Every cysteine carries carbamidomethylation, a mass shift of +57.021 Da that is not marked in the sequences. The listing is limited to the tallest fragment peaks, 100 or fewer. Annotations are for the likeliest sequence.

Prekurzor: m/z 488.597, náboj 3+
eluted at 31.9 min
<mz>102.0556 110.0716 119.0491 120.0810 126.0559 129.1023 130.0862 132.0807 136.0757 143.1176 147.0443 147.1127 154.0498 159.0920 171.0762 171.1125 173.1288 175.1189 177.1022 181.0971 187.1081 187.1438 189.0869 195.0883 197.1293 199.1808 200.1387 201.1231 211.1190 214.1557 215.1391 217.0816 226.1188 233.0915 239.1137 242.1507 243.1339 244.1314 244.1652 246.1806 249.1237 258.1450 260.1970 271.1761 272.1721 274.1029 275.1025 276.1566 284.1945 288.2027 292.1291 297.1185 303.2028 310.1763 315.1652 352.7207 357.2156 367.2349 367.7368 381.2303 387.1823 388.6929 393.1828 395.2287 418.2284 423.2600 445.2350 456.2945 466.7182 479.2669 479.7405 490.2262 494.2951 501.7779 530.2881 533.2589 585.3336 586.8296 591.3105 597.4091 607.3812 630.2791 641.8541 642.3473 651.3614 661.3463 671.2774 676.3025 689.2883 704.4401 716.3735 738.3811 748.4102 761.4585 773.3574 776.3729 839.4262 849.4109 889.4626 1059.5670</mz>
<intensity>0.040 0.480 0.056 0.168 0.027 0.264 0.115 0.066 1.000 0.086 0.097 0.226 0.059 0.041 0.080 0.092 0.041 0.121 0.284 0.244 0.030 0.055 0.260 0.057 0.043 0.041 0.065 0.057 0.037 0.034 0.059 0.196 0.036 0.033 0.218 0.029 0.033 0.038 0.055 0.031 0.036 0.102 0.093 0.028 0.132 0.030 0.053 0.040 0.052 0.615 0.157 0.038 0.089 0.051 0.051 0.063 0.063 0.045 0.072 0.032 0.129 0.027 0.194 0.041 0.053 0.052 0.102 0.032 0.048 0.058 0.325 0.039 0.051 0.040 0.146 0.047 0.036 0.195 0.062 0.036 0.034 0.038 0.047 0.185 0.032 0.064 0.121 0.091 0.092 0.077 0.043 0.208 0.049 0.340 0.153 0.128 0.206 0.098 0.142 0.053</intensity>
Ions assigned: 129.1023 y1-H2O | 130.0862 y1-NH3 | 136.0757 immonium Y | 147.1127 y1 | 246.1806 y2 | 275.1025 b2-NH3 | 284.1945 int LGI | 292.1291 b2 | 303.2028 y3 | 357.2156 int IDK | 388.6929 y7²⁺ | 418.2284 y4 | 445.2350 y8²⁺ | 501.7779 y9²⁺ | 530.2881 y10²⁺ | 533.2589 y5 | 586.8296 y11²⁺ | 641.8541 y12-H2O²⁺ | 642.3473 y12-NH3²⁺ | 661.3463 y6 | 776.3729 y7 | 889.4626 y8 | 1059.5670 y10
Best hit: YQLGIIDKDDGVK
Match confidence: 99%
Elemental formula: C65H106N16O22
Calculated monoisotopic mass: 1462.7668 Da
Bond coverage: 11 of 12
Source protein: Proteasome subunit beta (PSYICH_LOCUS11478, A0A9P0GIV4)
Position in protein: 225-237
Taxon: Psylliodes chrysocephalus

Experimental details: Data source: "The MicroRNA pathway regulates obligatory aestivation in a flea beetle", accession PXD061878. Organism: Psylliodes chrysocephalus. Experimental condition: material: whole body, adult females (pool of 4). Proteins were digested with trypsin. Run on Q Exactive, fragmented with HCD.